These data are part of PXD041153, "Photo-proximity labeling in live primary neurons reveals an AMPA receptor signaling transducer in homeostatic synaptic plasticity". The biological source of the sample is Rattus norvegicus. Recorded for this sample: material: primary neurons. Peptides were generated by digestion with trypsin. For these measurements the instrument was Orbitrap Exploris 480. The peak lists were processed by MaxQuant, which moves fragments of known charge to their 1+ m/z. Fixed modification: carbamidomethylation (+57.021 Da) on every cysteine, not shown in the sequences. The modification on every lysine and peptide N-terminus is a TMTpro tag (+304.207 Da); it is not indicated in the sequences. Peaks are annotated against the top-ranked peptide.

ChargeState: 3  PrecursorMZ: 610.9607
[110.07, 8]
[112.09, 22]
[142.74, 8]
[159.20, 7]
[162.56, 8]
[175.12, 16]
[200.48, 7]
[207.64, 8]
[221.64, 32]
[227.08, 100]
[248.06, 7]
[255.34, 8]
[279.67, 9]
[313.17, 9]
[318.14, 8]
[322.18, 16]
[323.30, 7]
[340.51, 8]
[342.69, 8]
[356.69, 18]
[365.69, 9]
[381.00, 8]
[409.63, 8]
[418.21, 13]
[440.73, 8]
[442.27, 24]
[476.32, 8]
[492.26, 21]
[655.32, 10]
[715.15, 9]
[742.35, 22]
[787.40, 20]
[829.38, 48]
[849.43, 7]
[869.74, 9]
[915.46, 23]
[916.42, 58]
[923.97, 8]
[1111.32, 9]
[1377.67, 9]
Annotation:
- y1, 175.12
- y4, 492.26
- y5, 655.32
- y6, 742.35
- y7, 829.38
- y8, 916.42
- b1, 442.27
- b1++, 221.64
- b4++, 322.18
- b5++, 365.69
- b6, 787.40
- b7, 915.46
- y3-NH3, 418.21
- b4-H2O++, 313.17
- b5-H2O++, 356.69
- int YGP, 318.14
- Imm-H, 110.07
- Imm-R-NH3, 112.09
Possible peptides:
1. HGSGSGQSSSYGPYR, probability 0.99
Formula: C71[13C]7H116N22[15N]2O27
Backbone bonds with an ion: 10 of 14
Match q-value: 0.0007
Measured neutral mass: 1829.860 Da
Residues whose order the peaks leave open: G2-G4, G12-Y14